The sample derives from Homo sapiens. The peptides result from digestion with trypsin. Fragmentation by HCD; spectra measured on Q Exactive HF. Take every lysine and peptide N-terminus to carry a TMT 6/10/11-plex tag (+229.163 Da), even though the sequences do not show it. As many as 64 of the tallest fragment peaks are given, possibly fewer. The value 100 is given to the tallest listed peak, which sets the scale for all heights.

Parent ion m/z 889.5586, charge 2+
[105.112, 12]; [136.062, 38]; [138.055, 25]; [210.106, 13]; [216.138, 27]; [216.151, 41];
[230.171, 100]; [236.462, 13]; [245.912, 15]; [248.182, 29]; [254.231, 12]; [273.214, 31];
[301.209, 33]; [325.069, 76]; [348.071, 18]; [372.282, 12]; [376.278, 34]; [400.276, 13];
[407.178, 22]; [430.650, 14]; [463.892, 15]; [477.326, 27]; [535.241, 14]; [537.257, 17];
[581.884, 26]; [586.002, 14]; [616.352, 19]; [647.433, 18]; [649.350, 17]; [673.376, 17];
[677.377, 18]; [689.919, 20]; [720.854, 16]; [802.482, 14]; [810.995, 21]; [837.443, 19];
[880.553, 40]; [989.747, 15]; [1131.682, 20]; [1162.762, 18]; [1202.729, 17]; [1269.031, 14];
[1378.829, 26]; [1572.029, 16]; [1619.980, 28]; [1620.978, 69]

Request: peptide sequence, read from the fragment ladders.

At charge 2+, a precursor m/z of 889.5586 gives a neutral mass of 1777.103 Da.

y-ion series, C-terminus onward, starting at 19.018 (water plus a proton):
y1 376.278: +357.260 = K(+229.16)
y2 477.326: +101.048 = T
y4 647.433: +170.107 = possibly A + V, or G + L/I (order not shown)
y ion 1162.762: +515.329 = residues left unassigned
y ion 1378.829: +216.067 = possibly D + T, or E + S (order not shown)
MH+ minus the last y ion: 399.28 = possibly A + V, or G + L/I, after taking off the terminal +229.16 (order not shown)

The b-ion series, read from the N-terminus, with a start of 1.007 (one proton):
b1 301.209: +300.202 = A with the terminal +229.16
b2 400.276: +99.067 = V
b4 616.352: +216.076 = possibly C + L/I, or D + T, or E + S (order not shown)
b5 673.376: +57.024 = G
b7 1131.682: +458.306 = possibly K(+229.16) + T (order not shown)
b8 1202.729: +71.047 = A
Remainder from the last b ion to MH+ minus water: 557.37 = residues left unassigned

Between the cleavages of b 1202.729 and y 477.326, by the precursor mass: 99.06 = V

Partial sequence: AV<216.076>G<458.306>AVTK.

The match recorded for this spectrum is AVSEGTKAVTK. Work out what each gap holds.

216.076 = SE (calculated 216.075)
458.306 = TK(tmt) (calculated 458.306)
The peptide's calculated mass is 1777.092 Da.

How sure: 0.99
What each peak is:
* 230.17 = tag ion
* 273.21 = a_1
* 301.21 = b_1
* 372.28 = a_2
* 376.28 = y_1
* 400.28 = b_2
* 477.33 = y_2
* 581.88 = y_7²⁺
* 616.35 = b_4
* 647.43 = y_4
* 673.38 = b_5
* 689.92 = y_9²⁺
* 880.55 = parent-H2O²⁺
* 1131.68 = b_7
* 1162.76 = y_7
* 1202.73 = b_8
* 1378.83 = y_9